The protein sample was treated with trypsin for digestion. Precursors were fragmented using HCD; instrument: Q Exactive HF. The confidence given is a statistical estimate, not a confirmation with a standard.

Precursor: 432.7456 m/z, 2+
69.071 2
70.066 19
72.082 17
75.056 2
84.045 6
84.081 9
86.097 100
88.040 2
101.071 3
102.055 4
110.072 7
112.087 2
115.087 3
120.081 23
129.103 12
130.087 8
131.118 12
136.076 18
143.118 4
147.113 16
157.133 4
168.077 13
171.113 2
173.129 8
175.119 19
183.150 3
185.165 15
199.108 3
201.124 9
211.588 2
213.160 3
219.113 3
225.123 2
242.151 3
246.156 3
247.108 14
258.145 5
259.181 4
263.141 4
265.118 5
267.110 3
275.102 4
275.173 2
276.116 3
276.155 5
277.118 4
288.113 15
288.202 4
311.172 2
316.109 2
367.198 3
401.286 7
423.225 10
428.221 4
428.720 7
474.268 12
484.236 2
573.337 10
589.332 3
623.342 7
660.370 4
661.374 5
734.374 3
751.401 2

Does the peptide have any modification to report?
No, nothing to report.

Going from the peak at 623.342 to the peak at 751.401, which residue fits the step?
Between the peaks lies a gap of 128.059, matching glutamine (Q), for which the residue mass is 128.059.

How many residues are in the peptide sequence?
Length: 7 residues.

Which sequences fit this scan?
IQSIFEK
Certainty: 0.95

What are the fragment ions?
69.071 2 unknown
70.066 19 unknown
72.082 17 unknown
75.056 2 unknown
84.045 6 immonium E-H2O
84.081 9 immonium K-NH3
86.097 100 immonium L/I
88.040 2 unknown
101.071 3 immonium Q
102.055 4 immonium E
110.072 7 unknown
112.087 2 unknown
115.087 3 unknown
120.081 23 immonium F
129.103 12 y1-H2O
130.087 8 y1-NH3
131.118 12 unknown
136.076 18 unknown
143.118 4 unknown
147.113 16 y1
157.133 4 unknown
168.077 13 unknown
171.113 2 unknown
173.129 8 unknown
175.119 19 unknown
183.150 3 unknown
185.165 15 unknown
199.108 3 unknown
201.124 9 unknown
211.588 2 unknown
213.160 3 unknown
219.113 3 unknown
225.123 2 b2-NH3
242.151 3 b2
246.156 3 unknown
247.108 14 unknown
258.145 5 y2-H2O
259.181 4 unknown
263.141 4 unknown
265.118 5 unknown
267.110 3 unknown
275.102 4 unknown
275.173 2 unknown
276.116 3 unknown
276.155 5 y2
277.118 4 unknown
288.113 15 unknown
288.202 4 unknown
311.172 2 b3-H2O
316.109 2 unknown
367.198 3 y6-H2O(2+)
401.286 7 unknown
423.225 10 y3
428.221 4 unknown
428.720 7 unknown
474.268 12 unknown
484.236 2 unknown
573.337 10 unknown
589.332 3 b5
623.342 7 y5
660.370 4 unknown
661.374 5 unknown
734.374 3 y6-NH3
751.401 2 y6